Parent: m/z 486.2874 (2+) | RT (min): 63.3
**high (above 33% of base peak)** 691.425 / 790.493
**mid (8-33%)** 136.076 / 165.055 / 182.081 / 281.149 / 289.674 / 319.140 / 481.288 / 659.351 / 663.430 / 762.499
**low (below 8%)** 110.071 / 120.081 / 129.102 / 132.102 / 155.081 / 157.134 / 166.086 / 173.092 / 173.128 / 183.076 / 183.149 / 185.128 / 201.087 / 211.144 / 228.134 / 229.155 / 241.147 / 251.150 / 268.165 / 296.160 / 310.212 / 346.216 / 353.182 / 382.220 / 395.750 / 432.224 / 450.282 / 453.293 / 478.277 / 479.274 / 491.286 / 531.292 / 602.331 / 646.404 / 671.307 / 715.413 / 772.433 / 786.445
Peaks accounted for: y1 (182.081) | y2 (281.149) | y4 (491.286) | b4 (382.220) | b5 (481.288) | b5 2+ (241.147) | b6 2+ (289.674) | b7 (691.425) | b7 2+ (346.216) | b8 (790.493) | b8 2+ (395.750) | a5 (453.293) | a7 (663.430) | a8 (762.499) | PL-CO internal (183.149) | PL internal (211.144) | AGV internal (228.134) | VPL internal (310.212) | Y immonium (136.076)
Call: RPAGVPLVY
Confidence: 99%
Other candidates: -
Molecular formula: C46H74N12O11; Theoretical neutral mass: 970.5600 Da; Precursor mass error: +0.3 ppm; Matched intensity: 74%; Bonds covered: 5 of 8; Taxon: Homo sapiens; Precursor neutral mass: 970.560 Da; Order not fixed by the main ion series: R1-G4
Likely interfering peptide: EAIGAVIHY/2 at m/z 486.76, with b2 (201.087) | y2 (319.140) | y3 (432.224) | y4 (531.292) | y5 (602.331) | y6 (659.351) | y7 (772.433)

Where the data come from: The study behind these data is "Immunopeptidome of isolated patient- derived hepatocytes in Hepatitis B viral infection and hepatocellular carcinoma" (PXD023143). Sample origin: Homo sapiens. Experimental condition: extract: HLA-I bound peptides (immunoprecipitation). Enzyme field: none; sample not digested. Instrument used: Orbitrap Fusion Lumos. Fragmentation used: HCD.